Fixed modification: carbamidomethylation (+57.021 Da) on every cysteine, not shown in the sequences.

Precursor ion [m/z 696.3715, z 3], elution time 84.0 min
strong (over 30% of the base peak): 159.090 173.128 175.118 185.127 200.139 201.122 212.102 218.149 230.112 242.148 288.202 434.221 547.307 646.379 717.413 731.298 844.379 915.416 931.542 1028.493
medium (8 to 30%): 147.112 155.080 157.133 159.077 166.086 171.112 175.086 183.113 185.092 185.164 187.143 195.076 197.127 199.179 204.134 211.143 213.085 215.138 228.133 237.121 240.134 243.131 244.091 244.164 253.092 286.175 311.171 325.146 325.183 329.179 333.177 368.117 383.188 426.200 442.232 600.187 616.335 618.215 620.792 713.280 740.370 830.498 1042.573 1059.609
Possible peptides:
* DHDSYLLALQTLAVITDAK, 99%
Modifications: none; Monoisotopic mass: 2086.0946 Da; Precursor error: -0.9 ppm; Source protein: Uncharacterized protein (PTTT1_LOCUS25372, A0A8J9X798); Position in protein: 229-247
What each peak is: 147.112 y1; 218.149 y2; 333.177 y3; 434.221 y4; 547.307 y5; 646.379 y6; 717.413 y7; 830.498 y8; 931.542 y9; 1059.609 y10; 253.092 b2; 368.117 b3; 618.215 b5; 731.298 b6; 844.379 b7; 915.416 b8; 1028.493 b9; 200.139 y2-H2O; 201.122 y2-NH3; 1042.573 y10-NH3; 713.280 b6-H2O; 620.792 b11-NH3++; 157.133 LA-CO internal; 171.112 AV internal; 185.127 LA internal; 187.143 TL-CO internal; 197.127 TL-H2O internal; 212.102 QT-H2O internal; 215.138 TL internal; 230.112 QT internal; 242.148 LQ internal; 286.175 TLA internal

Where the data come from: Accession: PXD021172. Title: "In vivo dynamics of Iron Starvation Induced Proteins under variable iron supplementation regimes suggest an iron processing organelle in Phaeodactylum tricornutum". Organism(s): Phaeodactylum tricornutum. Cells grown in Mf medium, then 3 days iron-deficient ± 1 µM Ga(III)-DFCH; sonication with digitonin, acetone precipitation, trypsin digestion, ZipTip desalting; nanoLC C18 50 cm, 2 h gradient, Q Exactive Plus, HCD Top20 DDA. Conditions of this sample: material: cells. The proteins underwent trypsin digestion. The peptides were measured on Q Exactive Plus.